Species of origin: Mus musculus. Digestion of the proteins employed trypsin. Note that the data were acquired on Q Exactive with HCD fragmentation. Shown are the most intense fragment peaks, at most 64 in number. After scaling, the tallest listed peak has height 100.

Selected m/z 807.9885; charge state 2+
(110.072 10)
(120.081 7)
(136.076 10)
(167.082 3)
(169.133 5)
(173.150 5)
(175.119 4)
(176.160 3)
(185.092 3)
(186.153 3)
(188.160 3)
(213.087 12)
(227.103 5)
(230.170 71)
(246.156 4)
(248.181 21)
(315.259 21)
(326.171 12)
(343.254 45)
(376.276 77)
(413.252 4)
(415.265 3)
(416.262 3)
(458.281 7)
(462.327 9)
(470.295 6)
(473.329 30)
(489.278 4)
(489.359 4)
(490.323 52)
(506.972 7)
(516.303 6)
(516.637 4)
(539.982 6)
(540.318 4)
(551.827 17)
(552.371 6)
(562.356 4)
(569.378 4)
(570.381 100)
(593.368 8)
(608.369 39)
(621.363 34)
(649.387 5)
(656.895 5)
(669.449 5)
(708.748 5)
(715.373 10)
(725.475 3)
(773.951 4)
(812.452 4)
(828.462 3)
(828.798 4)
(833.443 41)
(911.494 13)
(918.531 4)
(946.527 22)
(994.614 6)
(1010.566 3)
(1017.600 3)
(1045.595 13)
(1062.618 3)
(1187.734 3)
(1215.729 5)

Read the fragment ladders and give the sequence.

A neutral mass of 1613.962 Da follows from the precursor at m/z 807.9885 with charge 2+.

y ladder from the C-terminus, baseline water + proton = 19.018:
y1 376.276: +357.258 = K(+229.16)
y2 473.329: +97.053 = P
y3 570.381: +97.052 = P
y4 669.449: +99.068 = V
y? 994.614: +325.165 = an unread stretch
Gap from the last y ion to MH+: 620.36 = an unread stretch

The b ions, taken from the N-terminus, build up from a proton (1.007):
b1 343.254: +342.247 = L/I with the terminal +229.16
b2 490.323: +147.069 = F
b3 621.363: +131.040 = M
b5 833.443: +212.080 = maybe D + P; order not shown
b6 946.527: +113.084 = L/I
b7 1045.595: +99.068 = V
(MH+ - H2O) less the final b ion: 551.36 = an unread stretch

These steps get as far as [+229.1629]-LFM<gap 212.080>LVPPK[+229.1629], leaving the gaps open. L stands for leucine or isoleucine, which have the same mass.

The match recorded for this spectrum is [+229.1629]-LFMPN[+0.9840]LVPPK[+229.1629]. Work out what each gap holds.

- PN[+0.9840]: calculated 212.080, observed 212.080
Total: 1613.962 Da calculated, 1613.962 Da from the precursor.

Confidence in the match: very high
Peak annotations: 376.276 = y1 | 473.329 = y2 | 570.381 = y3 | 669.449 = y4 | 994.614 = y7 | 343.254 = b1 | 490.323 = b2 | 621.363 = b3 | 833.443 = b5 | 946.527 = b6 | 1045.595 = b7 | 552.371 = y3-H2O | 315.259 = a1 | 462.327 = a2 | 593.368 = a3 | 918.531 = a6 | 1017.600 = a7 | 185.092 = int PN[+0.9840]-CO | 213.087 = int PN[+0.9840] | 326.171 = int PN[+0.9840]L | 120.081 = Imm-F | 230.170 = cleaved tag